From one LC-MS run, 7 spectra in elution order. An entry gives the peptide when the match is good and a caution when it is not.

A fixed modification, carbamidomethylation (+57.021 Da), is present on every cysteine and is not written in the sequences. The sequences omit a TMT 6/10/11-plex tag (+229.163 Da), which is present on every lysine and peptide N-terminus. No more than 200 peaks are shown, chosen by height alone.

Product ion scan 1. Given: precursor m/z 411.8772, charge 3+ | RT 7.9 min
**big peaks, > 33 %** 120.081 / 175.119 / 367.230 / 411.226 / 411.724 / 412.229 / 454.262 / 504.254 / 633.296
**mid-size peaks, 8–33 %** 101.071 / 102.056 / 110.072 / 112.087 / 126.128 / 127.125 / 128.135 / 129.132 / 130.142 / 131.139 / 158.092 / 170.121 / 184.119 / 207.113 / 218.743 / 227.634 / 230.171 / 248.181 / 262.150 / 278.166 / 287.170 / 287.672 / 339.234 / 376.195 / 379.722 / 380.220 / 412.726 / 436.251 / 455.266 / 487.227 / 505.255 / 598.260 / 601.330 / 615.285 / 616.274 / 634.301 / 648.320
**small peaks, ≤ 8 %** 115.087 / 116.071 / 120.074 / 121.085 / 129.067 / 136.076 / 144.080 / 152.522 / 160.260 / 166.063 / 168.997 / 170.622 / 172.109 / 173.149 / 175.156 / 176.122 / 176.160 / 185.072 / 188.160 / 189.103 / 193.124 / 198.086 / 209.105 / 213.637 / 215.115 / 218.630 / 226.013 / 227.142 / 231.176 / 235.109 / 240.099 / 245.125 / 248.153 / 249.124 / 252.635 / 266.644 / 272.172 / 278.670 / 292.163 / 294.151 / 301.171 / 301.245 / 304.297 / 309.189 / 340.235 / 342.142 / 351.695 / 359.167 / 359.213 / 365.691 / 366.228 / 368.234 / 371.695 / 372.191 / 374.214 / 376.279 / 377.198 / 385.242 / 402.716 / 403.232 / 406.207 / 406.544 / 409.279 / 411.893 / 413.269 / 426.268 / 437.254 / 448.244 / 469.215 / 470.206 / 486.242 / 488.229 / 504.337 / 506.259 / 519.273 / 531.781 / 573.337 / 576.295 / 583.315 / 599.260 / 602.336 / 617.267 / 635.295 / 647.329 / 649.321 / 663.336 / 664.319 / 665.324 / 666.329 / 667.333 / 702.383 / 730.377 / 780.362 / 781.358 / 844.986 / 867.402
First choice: HSFEQNSR
Match confidence: 0.99
Fragment matches:
| m/z | ion |
|---|---|
| 101.071 | immonium Q |
| 102.056 | immonium E |
| 110.072 | immonium H |
| 112.087 | immonium R-17 |
| 120.081 | immonium F |
| 121.085 | immonium F M+1 |
| 126.128 | tag reporter |
| 127.125 | tag reporter |
| 128.135 | tag reporter |
| 129.132 | tag reporter |
| 130.142 | tag reporter |
| 131.139 | tag reporter |
| 158.092 | y1-17 |
| 175.119 | y1 |
| 176.122 | y1 M+1 |
| 184.119 | b1^2+ |
| 207.113 | int. SF-28 |
| 218.630 | b2-18^2+ |
| 227.634 | b2^2+ |
| 230.171 | whole tag |
| 231.176 | whole tag M+1 |
| 235.109 | int. SF |
| 245.125 | y2-17 |
| 252.635 | y4^2+ |
| 262.150 | y2 |
| 292.163 | b3-18^2+ |
| 301.171 | b3^2+ |
| 339.234 | a1 |
| 340.235 | a1 M+1 |
| 359.167 | y3-17 |
| 365.691 | b4^2+ |
| 367.230 | b1 |
| 368.234 | b1 M+1 |
| 376.195 | y3 |
| 377.198 | y3 M+1 |
| 406.207 | p-17^3+ |
| 406.544 | p-17^3+ M+1 |
| 426.268 | a2 |
| 436.251 | b2-18 |
| 437.254 | b2-18 M+1 |
| 454.262 | b2 |
| 455.266 | b2 M+1 |
| 486.242 | y4-18 |
| 487.227 | y4-17 |
| 488.229 | y4-17 M+1 |
| 504.254 | y4 |
| 505.255 | y4 M+1 |
| 506.259 | y4 M+2 |
| 573.337 | a3 |
| 583.315 | b3-18 |
| 601.330 | b3 |
| 602.336 | b3 M+1 |
| 615.285 | y5-18 |
| 616.274 | y5-17 |
| 633.296 | y5 |
| 634.301 | y5 M+1 |
| 702.383 | a4 |
| 730.377 | b4 |
| 780.362 | y6 |
| 867.402 | y7 |

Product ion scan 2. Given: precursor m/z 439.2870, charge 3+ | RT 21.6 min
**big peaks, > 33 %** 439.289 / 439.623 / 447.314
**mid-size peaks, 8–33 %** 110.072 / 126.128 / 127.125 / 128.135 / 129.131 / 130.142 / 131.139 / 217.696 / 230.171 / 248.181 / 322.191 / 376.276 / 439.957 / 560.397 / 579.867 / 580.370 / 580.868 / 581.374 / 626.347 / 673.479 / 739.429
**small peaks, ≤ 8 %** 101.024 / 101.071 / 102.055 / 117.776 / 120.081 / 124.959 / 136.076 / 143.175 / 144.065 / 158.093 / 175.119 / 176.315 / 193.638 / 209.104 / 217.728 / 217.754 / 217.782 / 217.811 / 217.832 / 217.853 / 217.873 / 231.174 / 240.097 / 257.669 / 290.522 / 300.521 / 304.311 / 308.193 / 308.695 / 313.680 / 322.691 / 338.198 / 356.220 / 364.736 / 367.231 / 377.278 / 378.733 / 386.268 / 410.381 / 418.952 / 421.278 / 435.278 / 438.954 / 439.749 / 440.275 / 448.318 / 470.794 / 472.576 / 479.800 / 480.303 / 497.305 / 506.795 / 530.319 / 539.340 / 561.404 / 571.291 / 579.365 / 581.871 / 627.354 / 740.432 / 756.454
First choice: RQEILAK
Match confidence: 0.50
Next best: RQELLAK (0.50)
The sequence fits with Ile and with Leu.
Fragment matches, assuming the first:
| m/z | ion |
|---|---|
| 101.071 | immonium Q |
| 102.055 | immonium E |
| 126.128 | tag reporter |
| 127.125 | tag reporter |
| 128.135 | tag reporter |
| 129.131 | tag reporter |
| 130.142 | tag reporter |
| 131.139 | tag reporter |
| 193.638 | b1^2+ |
| 230.171 | whole tag |
| 231.174 | whole tag M+1 |
| 257.669 | b2^2+ |
| 313.680 | b3-17^2+ |
| 322.191 | b3^2+ |
| 322.691 | b3^2+ M+1 |
| 356.220 | int. EIL |
| 376.276 | y1 |
| 377.278 | y1 M+1 |
| 378.733 | b4^2+ |
| 386.268 | b1 |
| 435.278 | b5^2+ |
| 439.289 | p^3+ |
| 439.623 | p^3+ M+1 |
| 439.957 | p^3+ M+2 |
| 447.314 | y2 |
| 448.318 | y2 M+1 |
| 470.794 | b6^2+ |
| 497.305 | b2-17 |
| 560.397 | y3 |
| 561.404 | y3 M+1 |
| 626.347 | b3-17 |
| 627.354 | b3-17 M+1 |
| 673.479 | y4 |
| 739.429 | b4-17 |
| 740.432 | b4-17 M+1 |
| 756.454 | b4 |

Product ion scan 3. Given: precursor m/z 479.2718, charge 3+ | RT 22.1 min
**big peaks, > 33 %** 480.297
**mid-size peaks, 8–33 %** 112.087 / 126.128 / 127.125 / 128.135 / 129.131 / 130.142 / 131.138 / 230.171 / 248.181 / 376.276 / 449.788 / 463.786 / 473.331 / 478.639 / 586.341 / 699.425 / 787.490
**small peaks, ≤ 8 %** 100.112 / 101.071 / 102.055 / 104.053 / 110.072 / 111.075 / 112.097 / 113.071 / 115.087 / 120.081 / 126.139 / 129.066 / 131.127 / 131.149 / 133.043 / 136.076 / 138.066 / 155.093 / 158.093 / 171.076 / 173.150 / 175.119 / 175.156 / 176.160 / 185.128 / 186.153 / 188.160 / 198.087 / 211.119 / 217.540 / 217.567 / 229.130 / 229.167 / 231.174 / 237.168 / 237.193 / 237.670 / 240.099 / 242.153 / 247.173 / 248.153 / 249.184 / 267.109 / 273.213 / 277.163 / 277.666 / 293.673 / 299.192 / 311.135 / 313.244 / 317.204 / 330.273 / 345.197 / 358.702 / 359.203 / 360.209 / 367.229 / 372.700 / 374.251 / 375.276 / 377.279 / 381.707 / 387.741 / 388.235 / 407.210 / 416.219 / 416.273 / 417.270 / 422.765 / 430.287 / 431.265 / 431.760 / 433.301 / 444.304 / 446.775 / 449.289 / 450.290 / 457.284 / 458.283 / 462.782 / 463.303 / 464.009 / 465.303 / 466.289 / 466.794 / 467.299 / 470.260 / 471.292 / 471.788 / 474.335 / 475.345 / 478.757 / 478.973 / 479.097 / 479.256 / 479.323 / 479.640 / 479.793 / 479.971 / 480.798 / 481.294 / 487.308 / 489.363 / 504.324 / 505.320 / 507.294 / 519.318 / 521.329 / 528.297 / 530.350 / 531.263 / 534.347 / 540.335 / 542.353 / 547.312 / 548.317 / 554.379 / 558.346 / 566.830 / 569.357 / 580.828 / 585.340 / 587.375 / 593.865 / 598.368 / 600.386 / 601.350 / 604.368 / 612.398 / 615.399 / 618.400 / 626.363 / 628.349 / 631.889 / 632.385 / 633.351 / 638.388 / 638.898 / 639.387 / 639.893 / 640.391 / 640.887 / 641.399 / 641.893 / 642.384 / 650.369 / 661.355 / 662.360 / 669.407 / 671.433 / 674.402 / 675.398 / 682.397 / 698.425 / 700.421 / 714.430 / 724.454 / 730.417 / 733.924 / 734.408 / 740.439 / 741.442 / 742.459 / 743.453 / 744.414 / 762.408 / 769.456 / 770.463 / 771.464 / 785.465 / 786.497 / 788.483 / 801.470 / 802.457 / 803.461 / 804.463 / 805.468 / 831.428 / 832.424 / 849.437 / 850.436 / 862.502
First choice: SVMNTSNPK
Match confidence: 0.99
Fragment matches:
| m/z | ion |
|---|---|
| 104.053 | immonium M |
| 126.128 | tag reporter |
| 127.125 | tag reporter |
| 128.135 | tag reporter |
| 129.131 | tag reporter |
| 130.142 | tag reporter |
| 131.138 | tag reporter |
| 131.149 | tag reporter |
| 230.171 | whole tag |
| 231.174 | whole tag M+1 |
| 237.168 | y2^2+ |
| 237.670 | y2^2+ M+1 |
| 317.204 | b1 |
| 376.276 | y1 |
| 377.279 | y1 M+1 |
| 388.235 | y5^2+ |
| 416.273 | b2 |
| 473.331 | y2 |
| 474.335 | y2 M+1 |
| 519.318 | a3 |
| 547.312 | b3 |
| 548.317 | b3 M+1 |
| 587.375 | y3 |
| 661.355 | b4 |
| 662.360 | b4 M+1 |
| 674.402 | y4 |
| 734.408 | a5 |
| 762.408 | b5 |
| 831.428 | b6-18 |
| 832.424 | b6-18 M+1 |
| 849.437 | b6 |
| 850.436 | b6 M+1 |

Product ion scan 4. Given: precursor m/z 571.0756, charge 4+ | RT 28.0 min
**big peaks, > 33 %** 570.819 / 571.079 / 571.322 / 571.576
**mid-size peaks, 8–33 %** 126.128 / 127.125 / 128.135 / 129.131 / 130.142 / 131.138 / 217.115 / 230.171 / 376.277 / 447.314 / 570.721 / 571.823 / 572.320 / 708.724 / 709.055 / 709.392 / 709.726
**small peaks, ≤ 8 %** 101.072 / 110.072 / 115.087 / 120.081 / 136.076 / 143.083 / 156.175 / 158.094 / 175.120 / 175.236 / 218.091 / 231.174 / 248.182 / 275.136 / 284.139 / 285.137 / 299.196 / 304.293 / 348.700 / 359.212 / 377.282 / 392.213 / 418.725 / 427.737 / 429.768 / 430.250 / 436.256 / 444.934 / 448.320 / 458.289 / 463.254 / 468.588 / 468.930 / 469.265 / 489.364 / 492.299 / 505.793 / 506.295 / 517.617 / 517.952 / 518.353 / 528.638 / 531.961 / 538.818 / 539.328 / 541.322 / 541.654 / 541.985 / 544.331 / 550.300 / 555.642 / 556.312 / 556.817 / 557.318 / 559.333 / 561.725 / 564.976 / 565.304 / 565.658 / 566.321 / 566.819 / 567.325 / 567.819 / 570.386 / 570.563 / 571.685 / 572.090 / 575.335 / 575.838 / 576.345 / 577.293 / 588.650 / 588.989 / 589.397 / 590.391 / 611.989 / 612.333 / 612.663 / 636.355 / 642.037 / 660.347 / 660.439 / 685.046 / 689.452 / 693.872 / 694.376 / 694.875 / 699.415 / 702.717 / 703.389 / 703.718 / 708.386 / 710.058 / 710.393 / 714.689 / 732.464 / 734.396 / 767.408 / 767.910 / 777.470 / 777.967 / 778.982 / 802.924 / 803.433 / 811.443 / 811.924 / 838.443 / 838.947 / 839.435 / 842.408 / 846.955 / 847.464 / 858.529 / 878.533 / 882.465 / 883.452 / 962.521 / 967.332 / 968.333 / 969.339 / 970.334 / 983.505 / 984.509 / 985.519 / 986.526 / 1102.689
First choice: EVSDKDRDFAAAAAK
Match confidence: 0.99
Fragment matches:
| m/z | ion |
|---|---|
| 120.081 | immonium F |
| 126.128 | tag reporter |
| 127.125 | tag reporter |
| 128.135 | tag reporter |
| 129.131 | tag reporter |
| 130.142 | tag reporter |
| 131.138 | tag reporter |
| 230.171 | whole tag |
| 231.174 | whole tag M+1 |
| 359.212 | b1 |
| 376.277 | y1 |
| 377.282 | y1 M+1 |
| 430.250 | b7^3+ |
| 447.314 | y2 |
| 448.320 | y2 M+1 |
| 458.289 | b2 |
| 468.588 | b8^3+ |
| 517.617 | b9^3+ |
| 517.952 | b9^3+ M+1 |
| 518.353 | y3 |
| 541.322 | y11^3+ |
| 541.654 | y11^3+ M+1 |
| 541.985 | y11^3+ M+2 |
| 564.976 | b11^3+ |
| 566.321 | y9-18^2+ |
| 566.819 | b6^2+ |
| 567.325 | b6^2+ M+1 |
| 571.079 | p^4+ |
| 575.335 | y9^2+ |
| 575.838 | y9^2+ M+1 |
| 588.650 | b12^3+ |
| 588.989 | b12^3+ M+1 |
| 589.397 | y4 |
| 612.333 | b13^3+ |
| 612.663 | b13^3+ M+1 |
| 636.355 | b7-17^2+ |
| 660.347 | b4 |
| 660.439 | y5 |
| 693.872 | b8-17^2+ |
| 694.376 | b8-17^2+ M+1 |
| 694.875 | b8-17^2+ M+2 |
| 767.408 | b9-17^2+ |
| 767.910 | b9-17^2+ M+1 |
| 802.924 | b10-17^2+ |
| 811.443 | b10^2+ |
| 838.443 | b11-17^2+ |
| 838.947 | b11-17^2+ M+1 |
| 846.955 | b11^2+ |
| 847.464 | b11^2+ M+1 |
| 878.533 | y7 |
| 882.465 | b12^2+ |

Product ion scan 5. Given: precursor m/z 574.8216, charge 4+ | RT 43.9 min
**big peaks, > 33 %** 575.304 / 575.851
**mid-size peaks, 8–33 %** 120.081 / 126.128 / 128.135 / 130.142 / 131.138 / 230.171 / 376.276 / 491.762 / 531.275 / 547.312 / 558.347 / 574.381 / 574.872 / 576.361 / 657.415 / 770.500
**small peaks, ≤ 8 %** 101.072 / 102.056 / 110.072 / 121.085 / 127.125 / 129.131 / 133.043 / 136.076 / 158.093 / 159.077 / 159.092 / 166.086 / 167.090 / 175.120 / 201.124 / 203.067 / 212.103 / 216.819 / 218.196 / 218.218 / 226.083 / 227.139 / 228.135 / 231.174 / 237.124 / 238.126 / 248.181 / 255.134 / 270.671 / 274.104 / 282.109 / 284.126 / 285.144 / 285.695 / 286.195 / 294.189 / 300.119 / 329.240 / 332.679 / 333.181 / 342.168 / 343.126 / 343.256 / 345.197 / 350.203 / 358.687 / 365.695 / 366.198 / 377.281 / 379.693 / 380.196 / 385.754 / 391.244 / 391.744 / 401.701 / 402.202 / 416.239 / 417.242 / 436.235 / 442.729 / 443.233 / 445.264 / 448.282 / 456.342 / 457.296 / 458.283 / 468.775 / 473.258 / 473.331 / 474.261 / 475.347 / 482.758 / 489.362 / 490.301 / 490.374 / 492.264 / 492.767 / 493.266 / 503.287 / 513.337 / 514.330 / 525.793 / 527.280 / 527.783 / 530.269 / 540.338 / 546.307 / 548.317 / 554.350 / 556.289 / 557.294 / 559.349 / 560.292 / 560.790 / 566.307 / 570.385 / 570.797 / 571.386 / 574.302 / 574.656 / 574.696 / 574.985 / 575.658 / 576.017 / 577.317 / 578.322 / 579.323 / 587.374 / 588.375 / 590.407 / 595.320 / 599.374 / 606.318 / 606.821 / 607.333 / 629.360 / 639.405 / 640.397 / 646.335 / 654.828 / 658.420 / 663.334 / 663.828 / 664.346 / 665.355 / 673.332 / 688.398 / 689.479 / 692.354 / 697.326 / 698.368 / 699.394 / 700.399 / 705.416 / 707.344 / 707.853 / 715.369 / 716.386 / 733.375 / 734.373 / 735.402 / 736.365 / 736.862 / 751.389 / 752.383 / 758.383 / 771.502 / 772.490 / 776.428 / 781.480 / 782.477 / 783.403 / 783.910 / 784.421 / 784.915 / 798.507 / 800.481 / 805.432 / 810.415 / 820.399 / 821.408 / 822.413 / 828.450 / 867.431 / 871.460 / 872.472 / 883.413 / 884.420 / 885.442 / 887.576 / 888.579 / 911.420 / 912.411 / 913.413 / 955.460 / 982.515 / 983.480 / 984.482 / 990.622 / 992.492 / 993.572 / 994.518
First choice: NLTVILSDASAPGEGEHK
Match confidence: 0.99
Fragment matches:
| m/z | ion |
|---|---|
| 102.056 | immonium E |
| 110.072 | immonium H |
| 126.128 | tag reporter |
| 127.125 | tag reporter |
| 128.135 | tag reporter |
| 129.131 | tag reporter |
| 130.142 | tag reporter |
| 131.138 | tag reporter |
| 230.171 | whole tag |
| 231.174 | whole tag M+1 |
| 274.104 | int. SDA |
| 284.126 | int. PGE |
| 350.203 | y4^2+ |
| 376.276 | y1 |
| 377.281 | y1 M+1 |
| 457.296 | b2 |
| 482.758 | y7-18^2+ |
| 491.762 | y7^2+ |
| 492.264 | y7^2+ M+1 |
| 492.767 | y7^2+ M+2 |
| 493.266 | y7^2+ M+3 |
| 513.337 | y2 |
| 527.280 | y8^2+ |
| 527.783 | y8^2+ M+1 |
| 540.338 | b3-18 |
| 558.347 | b3 |
| 559.349 | b3 M+1 |
| 570.797 | y9^2+ |
| 606.318 | y10^2+ |
| 606.821 | y10^2+ M+1 |
| 639.405 | b4-18 |
| 654.828 | y11-18^2+ |
| 657.415 | b4 |
| 658.420 | b4 M+1 |
| 699.394 | y4 |
| 700.399 | y4 M+1 |
| 707.344 | y12^2+ |
| 770.500 | b5 |
| 771.502 | b5 M+1 |
| 828.450 | y5 |
| 982.515 | y7 |

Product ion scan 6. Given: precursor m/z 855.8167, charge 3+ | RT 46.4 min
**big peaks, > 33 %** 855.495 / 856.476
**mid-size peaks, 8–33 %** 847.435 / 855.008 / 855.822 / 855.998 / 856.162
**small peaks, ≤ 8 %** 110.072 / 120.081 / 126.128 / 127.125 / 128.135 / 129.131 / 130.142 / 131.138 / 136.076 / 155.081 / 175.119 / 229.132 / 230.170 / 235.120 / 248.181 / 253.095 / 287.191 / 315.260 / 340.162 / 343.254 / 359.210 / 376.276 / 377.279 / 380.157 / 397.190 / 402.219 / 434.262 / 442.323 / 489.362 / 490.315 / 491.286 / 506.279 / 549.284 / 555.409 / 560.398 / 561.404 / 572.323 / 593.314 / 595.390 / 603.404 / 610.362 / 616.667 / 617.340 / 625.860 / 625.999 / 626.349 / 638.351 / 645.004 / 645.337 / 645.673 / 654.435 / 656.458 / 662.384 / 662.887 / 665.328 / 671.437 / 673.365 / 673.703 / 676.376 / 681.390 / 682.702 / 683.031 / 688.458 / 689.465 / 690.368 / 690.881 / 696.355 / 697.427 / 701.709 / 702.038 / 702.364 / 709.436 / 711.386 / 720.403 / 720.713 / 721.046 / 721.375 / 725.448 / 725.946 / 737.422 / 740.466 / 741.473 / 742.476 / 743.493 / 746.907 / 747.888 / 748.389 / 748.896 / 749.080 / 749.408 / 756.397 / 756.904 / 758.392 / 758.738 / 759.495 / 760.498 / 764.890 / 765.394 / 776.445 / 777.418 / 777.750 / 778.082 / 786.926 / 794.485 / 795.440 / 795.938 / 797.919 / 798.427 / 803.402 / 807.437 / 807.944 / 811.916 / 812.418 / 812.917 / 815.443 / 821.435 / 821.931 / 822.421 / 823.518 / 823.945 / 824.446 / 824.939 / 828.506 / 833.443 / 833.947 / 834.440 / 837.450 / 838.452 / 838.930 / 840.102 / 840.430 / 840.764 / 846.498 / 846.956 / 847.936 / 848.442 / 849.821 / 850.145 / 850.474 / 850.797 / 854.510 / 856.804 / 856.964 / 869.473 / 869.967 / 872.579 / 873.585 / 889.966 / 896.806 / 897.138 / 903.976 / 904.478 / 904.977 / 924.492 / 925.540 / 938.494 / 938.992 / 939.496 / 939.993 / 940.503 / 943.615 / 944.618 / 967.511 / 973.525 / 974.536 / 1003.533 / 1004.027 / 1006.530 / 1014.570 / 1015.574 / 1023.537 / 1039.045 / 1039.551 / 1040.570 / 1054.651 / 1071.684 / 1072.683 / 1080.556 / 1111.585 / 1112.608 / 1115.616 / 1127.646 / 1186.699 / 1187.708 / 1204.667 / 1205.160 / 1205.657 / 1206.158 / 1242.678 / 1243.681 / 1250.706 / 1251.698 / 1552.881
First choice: IVITGDADIDHDQALAQAIK
Match confidence: 0.99
Fragment matches:
| m/z | ion |
|---|---|
| 110.072 | immonium H |
| 126.128 | tag reporter |
| 127.125 | tag reporter |
| 128.135 | tag reporter |
| 129.131 | tag reporter |
| 130.142 | tag reporter |
| 131.138 | tag reporter |
| 230.170 | whole tag |
| 253.095 | int. DH |
| 315.260 | a1 |
| 343.254 | b1 |
| 376.276 | y1 |
| 377.279 | y1 M+1 |
| 442.323 | b2 |
| 489.362 | y2 |
| 555.409 | b3 |
| 560.398 | y3 |
| 561.404 | y3 M+1 |
| 656.458 | b4 |
| 662.384 | y10^2+ |
| 662.887 | y10^2+ M+1 |
| 671.437 | y4-17 |
| 688.458 | y4 |
| 689.465 | y4 M+1 |
| 690.368 | b11^2+ |
| 711.386 | y11-17^2+ |
| 742.476 | y5-17 |
| 747.888 | b12^2+ |
| 748.389 | b12^2+ M+1 |
| 748.896 | b12^2+ M+2 |
| 759.495 | y5 |
| 760.498 | y5 M+1 |
| 776.445 | y12^2+ |
| 803.402 | b13-17^2+ |
| 811.916 | b13^2+ |
| 812.418 | b13^2+ M+1 |
| 812.917 | b13^2+ M+2 |
| 828.506 | b6 |
| 838.930 | b14-17^2+ |
| 847.435 | b14^2+ |
| 847.936 | b14^2+ M+1 |
| 848.442 | b14^2+ M+2 |
| 849.821 | p-18^3+ |
| 850.145 | p-17^3+ |
| 850.474 | p-17^3+ M+1 |
| 855.822 | p^3+ |
| 856.162 | p^3+ M+1 |
| 869.473 | y14^2+ |
| 869.967 | y14^2+ M+1 |
| 872.579 | y6 |
| 873.585 | y6 M+1 |
| 903.976 | b15^2+ |
| 904.478 | b15^2+ M+1 |
| 904.977 | b15^2+ M+2 |
| 939.496 | b16^2+ |
| 939.993 | b16^2+ M+1 |
| 943.615 | y7 |
| 944.618 | y7 M+1 |
| 1003.533 | b17^2+ |
| 1004.027 | b17^2+ M+1 |
| 1014.570 | b8 |
| 1015.574 | b8 M+1 |
| 1039.045 | b18^2+ |
| 1039.551 | b18^2+ M+1 |
| 1054.651 | y8-17 |
| 1071.684 | y8 |
| 1072.683 | y8 M+1 |
| 1127.646 | b9 |
| 1186.699 | y9 |
| 1187.708 | y9 M+1 |
| 1242.678 | b10 |
| 1243.681 | b10 M+1 |

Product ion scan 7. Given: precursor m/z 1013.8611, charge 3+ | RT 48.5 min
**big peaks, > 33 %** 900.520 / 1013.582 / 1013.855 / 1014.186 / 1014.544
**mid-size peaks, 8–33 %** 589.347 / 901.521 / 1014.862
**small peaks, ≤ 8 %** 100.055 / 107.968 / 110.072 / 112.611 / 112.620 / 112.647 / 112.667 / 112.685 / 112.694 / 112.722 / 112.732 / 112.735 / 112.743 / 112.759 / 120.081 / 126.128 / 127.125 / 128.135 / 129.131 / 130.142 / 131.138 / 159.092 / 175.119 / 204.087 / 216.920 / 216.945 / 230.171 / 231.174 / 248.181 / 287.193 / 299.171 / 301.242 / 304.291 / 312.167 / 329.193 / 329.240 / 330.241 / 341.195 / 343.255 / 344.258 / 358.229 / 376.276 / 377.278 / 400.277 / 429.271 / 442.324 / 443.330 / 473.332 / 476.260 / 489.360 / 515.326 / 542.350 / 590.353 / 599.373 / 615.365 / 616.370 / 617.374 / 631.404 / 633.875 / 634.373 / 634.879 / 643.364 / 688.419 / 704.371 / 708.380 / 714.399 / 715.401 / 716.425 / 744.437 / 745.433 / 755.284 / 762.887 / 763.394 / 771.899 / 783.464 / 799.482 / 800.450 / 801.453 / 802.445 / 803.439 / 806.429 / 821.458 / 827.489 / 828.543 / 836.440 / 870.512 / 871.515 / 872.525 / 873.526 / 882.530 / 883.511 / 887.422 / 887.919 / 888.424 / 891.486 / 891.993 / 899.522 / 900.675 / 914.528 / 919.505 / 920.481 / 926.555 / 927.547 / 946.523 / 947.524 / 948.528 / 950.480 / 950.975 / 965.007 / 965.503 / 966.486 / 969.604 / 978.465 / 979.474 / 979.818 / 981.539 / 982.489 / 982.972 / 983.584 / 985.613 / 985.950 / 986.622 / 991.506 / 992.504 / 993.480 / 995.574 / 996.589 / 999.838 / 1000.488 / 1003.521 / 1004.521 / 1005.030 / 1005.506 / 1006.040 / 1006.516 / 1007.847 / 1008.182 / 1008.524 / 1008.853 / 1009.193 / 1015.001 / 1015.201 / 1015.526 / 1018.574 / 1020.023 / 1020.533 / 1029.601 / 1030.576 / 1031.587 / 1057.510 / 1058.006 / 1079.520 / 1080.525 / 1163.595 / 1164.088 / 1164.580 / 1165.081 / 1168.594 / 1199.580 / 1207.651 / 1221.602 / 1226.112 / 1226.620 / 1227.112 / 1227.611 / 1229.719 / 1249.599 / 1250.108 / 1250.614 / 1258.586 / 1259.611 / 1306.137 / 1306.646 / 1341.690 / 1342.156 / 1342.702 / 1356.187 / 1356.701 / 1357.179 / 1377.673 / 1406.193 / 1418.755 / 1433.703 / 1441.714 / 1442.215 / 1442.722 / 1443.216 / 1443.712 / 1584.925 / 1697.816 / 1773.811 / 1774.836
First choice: GAALGDLVPSRPPSFSPCPAEDLFPGR
Match confidence: 0.90
Fragment matches:
| m/z | ion |
|---|---|
| 120.081 | immonium F |
| 126.128 | tag reporter |
| 127.125 | tag reporter |
| 128.135 | tag reporter |
| 129.131 | tag reporter |
| 130.142 | tag reporter |
| 131.138 | tag reporter |
| 175.119 | y1 |
| 230.171 | whole tag |
| 231.174 | whole tag M+1 |
| 287.193 | b1 |
| 312.167 | y3-17 |
| 329.193 | y3 |
| 341.195 | int. PSR |
| 358.229 | b2 |
| 429.271 | b3 |
| 476.260 | y4 |
| 542.350 | b4 |
| 589.347 | y5 |
| 590.353 | y5 M+1 |
| 599.373 | b5 |
| 633.875 | b11^2+ |
| 634.373 | b11^2+ M+1 |
| 634.879 | b11^2+ M+2 |
| 704.371 | y6 |
| 714.399 | b6 |
| 715.401 | b6 M+1 |
| 827.489 | b7 |
| 887.422 | y16^2+ |
| 887.919 | y16^2+ M+1 |
| 888.424 | y16^2+ M+2 |
| 891.486 | b16^2+ |
| 891.993 | b16^2+ M+1 |
| 926.555 | b8 |
| 1000.488 | y18-17^2+ |
| 1007.847 | p-18^3+ |
| 1008.182 | p-18^3+ M+1 |
| 1008.524 | p-18^3+ M+2 |
| 1008.853 | p-18^3+ M+3 |
| 1013.855 | p^3+ |
| 1014.186 | p^3+ M+1 |
| 1020.023 | b18^2+ |
| 1020.533 | b18^2+ M+1 |
| 1057.510 | y19^2+ |
| 1058.006 | y19^2+ M+1 |
| 1163.595 | y21^2+ |
| 1164.088 | y21^2+ M+1 |
| 1164.580 | y21^2+ M+2 |
| 1165.081 | y21^2+ M+3 |
| 1168.594 | b21^2+ |
| 1226.112 | b22^2+ |
| 1226.620 | b22^2+ M+1 |
| 1227.112 | b22^2+ M+2 |
| 1227.611 | b22^2+ M+3 |
| 1249.599 | y23^2+ |
| 1250.108 | y23^2+ M+1 |
| 1250.614 | y23^2+ M+2 |
| 1258.586 | y11 |
| 1306.137 | y24^2+ |
| 1306.646 | y24^2+ M+1 |
| 1341.690 | y25^2+ |
| 1356.187 | b24^2+ |
| 1773.811 | y16 |

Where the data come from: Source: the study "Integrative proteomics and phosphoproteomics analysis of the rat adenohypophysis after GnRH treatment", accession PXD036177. Species: Rattus norvegicus. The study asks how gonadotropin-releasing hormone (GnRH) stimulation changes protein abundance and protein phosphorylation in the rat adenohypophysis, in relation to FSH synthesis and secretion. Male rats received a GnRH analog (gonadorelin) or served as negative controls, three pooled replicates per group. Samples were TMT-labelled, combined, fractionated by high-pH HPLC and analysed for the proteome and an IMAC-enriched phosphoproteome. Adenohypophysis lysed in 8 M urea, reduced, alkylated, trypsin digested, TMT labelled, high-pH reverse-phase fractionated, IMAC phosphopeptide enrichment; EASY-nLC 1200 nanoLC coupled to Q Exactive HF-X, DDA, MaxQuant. Conditions of this sample: material: adenohypophysis; multiplexed conditions: negative control and GnRH (gonadorelin) treated. The sample was digested using trypsin. Ion dissociation was performed by HCD.